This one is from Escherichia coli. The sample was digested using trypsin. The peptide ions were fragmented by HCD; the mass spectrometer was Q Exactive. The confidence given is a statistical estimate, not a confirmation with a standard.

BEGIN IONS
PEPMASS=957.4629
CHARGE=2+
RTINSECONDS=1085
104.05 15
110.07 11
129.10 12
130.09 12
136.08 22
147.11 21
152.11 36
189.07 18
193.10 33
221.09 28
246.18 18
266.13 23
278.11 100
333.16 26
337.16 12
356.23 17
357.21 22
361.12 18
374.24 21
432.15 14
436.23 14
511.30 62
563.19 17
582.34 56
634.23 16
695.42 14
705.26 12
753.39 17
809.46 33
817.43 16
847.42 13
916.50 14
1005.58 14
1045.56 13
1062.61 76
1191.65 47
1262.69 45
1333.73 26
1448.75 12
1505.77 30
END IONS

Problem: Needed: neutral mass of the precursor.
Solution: The calculation (m/z − 1.00728) × 2 returns 1912.911 Da.

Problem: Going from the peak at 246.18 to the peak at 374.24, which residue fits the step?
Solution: They sit 128.06 apart, and that matches glutamine (Q) (residue mass 128.06).

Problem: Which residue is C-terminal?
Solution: That is lysine (K).

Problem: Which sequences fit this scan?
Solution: GYGMGDAAEGK(+68.03)NIAHQVK
Reliability: 99%
Other contenders: none close

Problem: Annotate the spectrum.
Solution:
104.05 → imm M
110.07 → imm H
129.10 → y1-H2O+
130.09 → y1-NH3+
136.08 → imm Y
147.11 → y1+
189.07 → internal-GM
193.10 → a2+
221.09 → b2+
246.18 → y2+
266.13 → internal-HQ
278.11 → b3+
337.16 → internal-AHQ
356.23 → y3-H2O+
357.21 → y3-NH3+
361.12 → internal-GMGD
374.24 → y3+
436.23 → internal-NIAH
511.30 → y4+
563.19 → b6-H2O+
582.34 → y5+
634.23 → b7-H2O+
695.42 → y6+
705.26 → b8-H2O+
753.39 → y14++
809.46 → y7+
847.42 → y16++
1005.58 → y8+
1062.61 → y9+
1191.65 → y10+
1262.69 → y11+
1333.73 → y12+
1448.75 → y13+
1505.77 → y14+

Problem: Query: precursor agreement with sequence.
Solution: The error is +0.6 ppm relative to the theoretical m/z of 957.4623.